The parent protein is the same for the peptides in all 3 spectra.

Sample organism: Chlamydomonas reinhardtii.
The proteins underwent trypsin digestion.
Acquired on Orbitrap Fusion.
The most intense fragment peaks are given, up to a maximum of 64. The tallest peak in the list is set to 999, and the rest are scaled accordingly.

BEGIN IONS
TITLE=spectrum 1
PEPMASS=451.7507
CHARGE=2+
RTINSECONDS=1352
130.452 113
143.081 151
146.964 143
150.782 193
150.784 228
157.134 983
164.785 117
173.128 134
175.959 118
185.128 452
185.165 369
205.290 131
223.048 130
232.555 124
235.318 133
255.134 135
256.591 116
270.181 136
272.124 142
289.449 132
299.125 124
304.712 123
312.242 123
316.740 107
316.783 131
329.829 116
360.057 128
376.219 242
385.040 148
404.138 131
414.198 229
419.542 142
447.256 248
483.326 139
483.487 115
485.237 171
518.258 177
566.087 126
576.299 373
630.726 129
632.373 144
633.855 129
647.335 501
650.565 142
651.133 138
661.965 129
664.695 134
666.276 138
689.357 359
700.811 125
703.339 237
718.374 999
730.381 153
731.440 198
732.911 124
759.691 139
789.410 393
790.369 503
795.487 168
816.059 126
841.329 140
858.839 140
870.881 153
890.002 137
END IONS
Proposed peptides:
1. LAAAEAAASK (prob. 99%)
Labelled peaks:
y8: 718.374
a2: 157.134
y7: 647.335
b2: 185.128
y9: 789.410
y6: 576.299
y5: 447.256
y4: 376.219
internal AAE: 272.124

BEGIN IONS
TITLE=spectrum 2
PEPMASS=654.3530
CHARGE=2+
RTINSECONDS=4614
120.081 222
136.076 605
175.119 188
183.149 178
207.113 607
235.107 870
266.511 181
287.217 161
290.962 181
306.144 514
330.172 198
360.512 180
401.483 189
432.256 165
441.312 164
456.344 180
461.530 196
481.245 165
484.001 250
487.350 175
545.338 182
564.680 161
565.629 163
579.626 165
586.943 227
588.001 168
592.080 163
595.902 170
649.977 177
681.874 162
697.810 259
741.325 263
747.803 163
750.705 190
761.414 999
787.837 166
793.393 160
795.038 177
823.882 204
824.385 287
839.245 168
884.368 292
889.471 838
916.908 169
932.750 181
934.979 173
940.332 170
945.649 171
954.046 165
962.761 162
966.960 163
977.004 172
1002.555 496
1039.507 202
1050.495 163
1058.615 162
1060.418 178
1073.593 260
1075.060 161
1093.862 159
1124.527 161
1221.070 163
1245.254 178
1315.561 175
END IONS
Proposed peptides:
1. YAALQSELASVR (prob. 99%)
Labelled peaks:
y7: 761.414
b2: 235.107
y8: 889.471
a2: 207.113
Imm-Y: 136.076
b3: 306.144
y9: 1002.555
y10: 1073.593
y1: 175.119
y5: 545.338
y4: 432.256

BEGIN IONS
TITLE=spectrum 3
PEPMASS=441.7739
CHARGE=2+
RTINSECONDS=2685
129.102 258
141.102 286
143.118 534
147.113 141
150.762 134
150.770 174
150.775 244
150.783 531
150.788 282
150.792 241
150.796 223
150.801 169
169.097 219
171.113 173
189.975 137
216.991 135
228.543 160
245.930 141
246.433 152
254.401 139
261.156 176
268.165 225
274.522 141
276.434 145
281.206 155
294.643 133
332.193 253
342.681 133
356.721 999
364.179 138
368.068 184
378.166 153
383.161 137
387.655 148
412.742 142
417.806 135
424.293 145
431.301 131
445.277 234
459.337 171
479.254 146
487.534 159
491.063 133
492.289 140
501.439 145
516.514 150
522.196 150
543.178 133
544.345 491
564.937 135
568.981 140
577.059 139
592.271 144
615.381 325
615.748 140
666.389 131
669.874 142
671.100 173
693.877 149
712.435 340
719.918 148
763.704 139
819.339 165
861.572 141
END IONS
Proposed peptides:
1. AVPAVIANK (prob. 99%)
Labelled peaks:
y7²⁺: 356.721
a2: 143.118
y5: 544.345
y7: 712.435
y6: 615.381
y1-H2O: 129.102
y3: 332.193
y4: 445.277
b3: 268.165
y2: 261.156
b2: 171.113
y1: 147.113

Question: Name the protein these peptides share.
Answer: GRIP domain-containing protein (CHLRE_09g398808v5, A0A2K3DEU8).